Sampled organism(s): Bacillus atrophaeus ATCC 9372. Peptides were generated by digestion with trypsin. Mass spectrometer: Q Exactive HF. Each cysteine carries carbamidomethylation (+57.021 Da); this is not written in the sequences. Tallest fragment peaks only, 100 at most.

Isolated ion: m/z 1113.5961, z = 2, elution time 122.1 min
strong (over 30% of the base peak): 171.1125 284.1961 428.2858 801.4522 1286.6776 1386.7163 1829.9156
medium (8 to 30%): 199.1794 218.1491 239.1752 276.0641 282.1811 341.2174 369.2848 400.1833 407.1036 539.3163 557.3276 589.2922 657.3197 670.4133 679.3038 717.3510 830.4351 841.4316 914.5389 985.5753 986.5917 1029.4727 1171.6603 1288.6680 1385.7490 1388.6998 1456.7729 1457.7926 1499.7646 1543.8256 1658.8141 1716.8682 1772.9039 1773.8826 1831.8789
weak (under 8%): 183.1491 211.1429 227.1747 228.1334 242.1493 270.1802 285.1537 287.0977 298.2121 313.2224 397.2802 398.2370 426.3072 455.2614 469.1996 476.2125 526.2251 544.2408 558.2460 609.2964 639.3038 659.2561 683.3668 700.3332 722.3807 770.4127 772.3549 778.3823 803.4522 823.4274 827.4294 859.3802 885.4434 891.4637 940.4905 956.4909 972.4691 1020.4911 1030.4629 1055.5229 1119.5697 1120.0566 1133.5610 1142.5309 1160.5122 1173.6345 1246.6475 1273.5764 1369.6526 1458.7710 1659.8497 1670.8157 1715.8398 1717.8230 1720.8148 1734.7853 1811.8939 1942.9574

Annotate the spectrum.
218.1491: y2 +AK, 428.2858: y4 +PI, 557.3276: y5 +E, 670.4133: y6 +L, 801.4522: y7 +M, 914.5389: y8 +L, 985.5753: y9 +A, 1171.6603: y10 +W, 1286.6776: y11 +D, 1385.7490: y12 +V, 1456.7729: y13 +A, 1543.8256: y14 +S, 1658.8141: y15 +D, 1715.8398: y16 +G, 1772.9039: y17 +G, 1829.9156: y18 +G, 1942.9574: y19 +L, 171.1125: b2 +VA, 284.1961: b3 +I, 397.2802: b4 +L, 683.3668: b8, 770.4127: b9 +S, 841.4316: b10 +A, 1055.5229: b12 +VD, 313.2224: y3-H2O, 539.3163: y5-H2O, 1811.8939: y18-H2O, 823.4274: b10-H2O, 369.2848: a4, 183.1491: int PI-CO, 199.1794: int IL-CO, 211.1429: int PI, 227.1747: int IL, 228.1334: int LGG, 282.1811: int PIA, 285.1537: int LGGG, 287.0977: int GGGD, 298.2121: int AIL, 341.2174: int ILGG

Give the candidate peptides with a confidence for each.
VAILGGGDSAVDWALMLEPIAK (confidence 99%)